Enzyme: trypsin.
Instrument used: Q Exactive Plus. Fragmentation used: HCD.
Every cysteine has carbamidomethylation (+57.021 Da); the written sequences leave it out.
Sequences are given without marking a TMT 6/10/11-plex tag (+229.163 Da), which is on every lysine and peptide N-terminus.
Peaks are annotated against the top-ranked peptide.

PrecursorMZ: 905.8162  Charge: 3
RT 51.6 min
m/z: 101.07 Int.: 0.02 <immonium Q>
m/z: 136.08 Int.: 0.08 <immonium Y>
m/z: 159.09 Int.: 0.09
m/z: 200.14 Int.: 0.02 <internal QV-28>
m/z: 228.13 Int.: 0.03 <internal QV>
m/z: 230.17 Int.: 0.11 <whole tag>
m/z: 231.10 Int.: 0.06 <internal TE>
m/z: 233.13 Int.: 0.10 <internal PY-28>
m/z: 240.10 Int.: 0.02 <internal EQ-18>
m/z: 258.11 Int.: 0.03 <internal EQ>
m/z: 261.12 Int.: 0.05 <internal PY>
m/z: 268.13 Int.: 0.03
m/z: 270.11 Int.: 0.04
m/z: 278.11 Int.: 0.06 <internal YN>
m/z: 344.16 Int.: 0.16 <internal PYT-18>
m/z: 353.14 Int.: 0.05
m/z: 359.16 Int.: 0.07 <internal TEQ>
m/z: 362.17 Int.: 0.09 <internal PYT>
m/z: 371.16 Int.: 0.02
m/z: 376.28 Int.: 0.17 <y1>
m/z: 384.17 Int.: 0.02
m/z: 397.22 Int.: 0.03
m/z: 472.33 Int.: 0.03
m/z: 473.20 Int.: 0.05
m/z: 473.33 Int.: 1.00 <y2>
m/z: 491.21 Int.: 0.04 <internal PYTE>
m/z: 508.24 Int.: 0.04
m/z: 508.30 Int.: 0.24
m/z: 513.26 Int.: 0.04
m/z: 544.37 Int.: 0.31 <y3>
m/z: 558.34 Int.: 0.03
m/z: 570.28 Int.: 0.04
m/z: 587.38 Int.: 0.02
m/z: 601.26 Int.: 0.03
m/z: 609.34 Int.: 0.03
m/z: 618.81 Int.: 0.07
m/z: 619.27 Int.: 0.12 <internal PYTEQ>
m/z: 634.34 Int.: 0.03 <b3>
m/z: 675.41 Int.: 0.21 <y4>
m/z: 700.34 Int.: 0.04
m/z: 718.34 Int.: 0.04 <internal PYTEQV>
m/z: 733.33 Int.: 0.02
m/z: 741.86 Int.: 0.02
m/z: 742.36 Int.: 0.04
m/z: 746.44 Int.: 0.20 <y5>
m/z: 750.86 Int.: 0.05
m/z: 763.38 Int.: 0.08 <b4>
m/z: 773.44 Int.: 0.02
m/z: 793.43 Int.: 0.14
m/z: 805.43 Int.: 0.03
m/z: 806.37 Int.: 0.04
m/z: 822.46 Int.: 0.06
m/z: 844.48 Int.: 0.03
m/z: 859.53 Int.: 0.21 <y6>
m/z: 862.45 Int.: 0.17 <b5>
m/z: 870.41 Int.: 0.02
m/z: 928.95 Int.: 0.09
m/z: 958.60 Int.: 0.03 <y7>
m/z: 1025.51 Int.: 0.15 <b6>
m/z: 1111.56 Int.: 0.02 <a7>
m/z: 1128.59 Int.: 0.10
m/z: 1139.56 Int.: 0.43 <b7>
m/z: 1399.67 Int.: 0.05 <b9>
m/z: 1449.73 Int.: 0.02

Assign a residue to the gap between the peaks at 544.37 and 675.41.
The step is 131.04; methionine (M) has residue mass 131.04 and matches it.

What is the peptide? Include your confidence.
EQFEVYNPYTEQVIAMAPK (0.90)